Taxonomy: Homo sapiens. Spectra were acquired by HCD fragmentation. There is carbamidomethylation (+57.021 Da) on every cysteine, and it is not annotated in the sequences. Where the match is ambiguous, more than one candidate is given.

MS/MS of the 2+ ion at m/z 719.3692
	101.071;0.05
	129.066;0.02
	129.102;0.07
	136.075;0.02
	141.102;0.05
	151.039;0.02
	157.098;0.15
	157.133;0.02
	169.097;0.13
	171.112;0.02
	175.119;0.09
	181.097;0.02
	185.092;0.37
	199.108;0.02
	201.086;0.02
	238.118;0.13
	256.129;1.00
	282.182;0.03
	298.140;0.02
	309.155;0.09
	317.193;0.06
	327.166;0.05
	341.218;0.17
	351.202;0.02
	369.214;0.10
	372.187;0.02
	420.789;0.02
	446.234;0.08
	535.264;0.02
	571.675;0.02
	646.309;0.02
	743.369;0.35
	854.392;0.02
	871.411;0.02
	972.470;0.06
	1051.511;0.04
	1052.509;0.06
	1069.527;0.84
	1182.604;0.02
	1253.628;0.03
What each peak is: 101.071: imm(Q) | 141.102: internal-PA-CO | 157.098: a2 | 169.097: internal-PA | 171.112: internal-PT-CO | 175.119: y1 | 181.097: internal-PT-H2O | 185.092: b2 | 199.108: internal-PT | 201.086: internal-AE | 238.118: b3-H2O | 256.129: b3 | 282.182: internal-PAL | 298.140: internal-PAE | 309.155: internal-PTQ-H2O | 317.193: y3 | 327.166: internal-PTQ | 341.218: a4 | 351.202: b4-H2O | 369.214: b4 | 372.187: y7^2 | 446.234: y4 | 535.264: y10^2 | 646.309: y6 | 743.369: y7 | 854.392: y8-NH3 | 972.470: y9 | 1051.511: y10-H2O | 1052.509: y10-NH3 | 1069.527: y10 | 1182.604: y11
Peptide: SPALPTQPAEEAAR
Certainty: high, 99%
Mods: none; Theoretical neutral mass: 1436.7260 Da; Precursor error: -1.5 ppm; Bond coverage: 9 of 13; Source protein: Cyclic AMP-responsive element-binding protein 1 (CREB1, P16220); Protein's organism: Homo sapiens; Neutral mass: 1436.724 Da